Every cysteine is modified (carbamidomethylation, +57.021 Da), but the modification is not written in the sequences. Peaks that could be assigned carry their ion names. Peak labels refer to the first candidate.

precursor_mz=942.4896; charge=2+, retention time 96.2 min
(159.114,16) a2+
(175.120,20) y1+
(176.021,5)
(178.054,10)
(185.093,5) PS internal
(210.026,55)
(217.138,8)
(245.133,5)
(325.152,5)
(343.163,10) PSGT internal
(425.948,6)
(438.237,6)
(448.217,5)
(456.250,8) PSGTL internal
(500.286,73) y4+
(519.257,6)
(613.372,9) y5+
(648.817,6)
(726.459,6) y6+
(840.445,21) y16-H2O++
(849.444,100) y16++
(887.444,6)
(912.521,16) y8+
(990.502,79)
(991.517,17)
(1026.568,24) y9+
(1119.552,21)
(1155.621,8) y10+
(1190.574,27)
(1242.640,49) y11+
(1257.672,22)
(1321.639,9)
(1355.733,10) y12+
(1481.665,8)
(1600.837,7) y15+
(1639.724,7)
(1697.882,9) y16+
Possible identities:
#1 SVPSGTLSENGELLPLDR	99%
Mods: none
Chemical formula: C80H134N22O30
Mass error: +0.5 ppm
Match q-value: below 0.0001
Measured neutral mass: 1882.965 Da

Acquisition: Digestion of the proteins employed trypsin. Measured on Q Exactive.